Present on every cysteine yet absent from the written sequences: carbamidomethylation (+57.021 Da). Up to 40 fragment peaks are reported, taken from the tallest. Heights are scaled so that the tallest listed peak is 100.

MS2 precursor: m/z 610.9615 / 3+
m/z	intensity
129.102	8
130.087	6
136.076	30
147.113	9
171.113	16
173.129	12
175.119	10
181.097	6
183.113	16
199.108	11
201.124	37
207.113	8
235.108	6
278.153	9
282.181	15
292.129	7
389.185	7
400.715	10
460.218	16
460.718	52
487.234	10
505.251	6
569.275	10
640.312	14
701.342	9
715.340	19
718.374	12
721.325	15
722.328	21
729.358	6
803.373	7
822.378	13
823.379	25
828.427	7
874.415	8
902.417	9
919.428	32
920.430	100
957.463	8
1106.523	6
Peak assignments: [(147.113, "y1"), (278.153, "y2"), (569.275, "y4"), (640.312, "y5"), (803.373, "y6"), (874.415, "y7"), (715.340, "b6"), (828.427, "b7"), (957.463, "b8"), (129.102, "y1-H2O"), (130.087, "y1-NH3"), (389.185, "y3-NH3"), (201.124, "a2"), (136.076, "immonium Y")]
Peptide candidates:
1) VESRNELEAYAYQMK (99%)
Calculated mass: 1829.8618 Da; Error: +0.5 ppm; Matched intensity: 29%; From protein: Endoplasmic reticulum chaperone BiP homolog (hsp-4, P20163)

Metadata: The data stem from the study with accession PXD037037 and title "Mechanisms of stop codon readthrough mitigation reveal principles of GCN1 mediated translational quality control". Species listed for the study: Caenorhabditis elegans and Homo sapiens. The protein sample was treated with trypsin for digestion. MS instrument: Q Exactive HF | fragmentation: HCD.